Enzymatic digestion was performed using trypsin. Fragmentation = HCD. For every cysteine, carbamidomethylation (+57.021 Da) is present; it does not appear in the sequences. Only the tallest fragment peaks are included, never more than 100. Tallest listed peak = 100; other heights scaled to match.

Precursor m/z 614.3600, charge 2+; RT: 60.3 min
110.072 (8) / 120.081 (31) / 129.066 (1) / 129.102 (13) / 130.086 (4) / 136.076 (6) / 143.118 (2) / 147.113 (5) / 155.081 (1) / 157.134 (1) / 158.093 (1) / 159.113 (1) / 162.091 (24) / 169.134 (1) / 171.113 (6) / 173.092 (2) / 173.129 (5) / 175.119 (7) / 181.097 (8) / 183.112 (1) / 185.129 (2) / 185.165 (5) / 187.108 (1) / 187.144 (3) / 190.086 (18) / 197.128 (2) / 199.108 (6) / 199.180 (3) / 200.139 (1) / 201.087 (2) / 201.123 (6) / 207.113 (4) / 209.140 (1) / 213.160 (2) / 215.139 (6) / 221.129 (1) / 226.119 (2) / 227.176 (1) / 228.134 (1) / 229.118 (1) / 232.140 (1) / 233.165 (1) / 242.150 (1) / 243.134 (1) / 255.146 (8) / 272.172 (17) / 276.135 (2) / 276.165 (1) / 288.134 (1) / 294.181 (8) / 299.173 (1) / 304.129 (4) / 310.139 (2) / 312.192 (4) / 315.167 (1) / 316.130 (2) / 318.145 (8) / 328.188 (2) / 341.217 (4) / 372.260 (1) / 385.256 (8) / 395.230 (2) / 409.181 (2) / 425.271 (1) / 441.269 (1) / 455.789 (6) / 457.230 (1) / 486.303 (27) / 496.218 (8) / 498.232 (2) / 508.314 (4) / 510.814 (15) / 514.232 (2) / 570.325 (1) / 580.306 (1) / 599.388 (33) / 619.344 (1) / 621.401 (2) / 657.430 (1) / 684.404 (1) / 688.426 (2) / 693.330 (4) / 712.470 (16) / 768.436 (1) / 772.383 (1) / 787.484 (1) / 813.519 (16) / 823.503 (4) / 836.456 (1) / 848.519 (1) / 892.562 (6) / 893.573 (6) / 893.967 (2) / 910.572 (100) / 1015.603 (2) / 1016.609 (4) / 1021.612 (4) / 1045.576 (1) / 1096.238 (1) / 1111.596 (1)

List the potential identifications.
1) (+42.01)-FQPTLLTLPR: very high

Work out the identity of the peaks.
  120.08 F immonium
  158.09 y1-NH3
  162.09 a1
  171.11 int PT-CO
  175.12 y1
  181.10 int PT-H2O
  187.14 int TL-CO
  190.09 b1
  197.13 int TL-H2O
  199.11 int PT
  199.18 int LL-CO
  215.14 int TL
  226.12 int QP
  227.18 int LL
  255.15 y2-NH3
  272.17 y2
  294.18 int PTL-H2O
  312.19 int PTL
  318.15 b2
  385.26 y3
  455.79 y8++
  486.30 y4
  498.23 b4-H2O
  510.81 y9-H2O++
  599.39 y5
  712.47 y6
  813.52 y7
  892.56 y8-H2O
  893.57 y8-H2O iso1
  910.57 y8
  1021.61 y9-NH3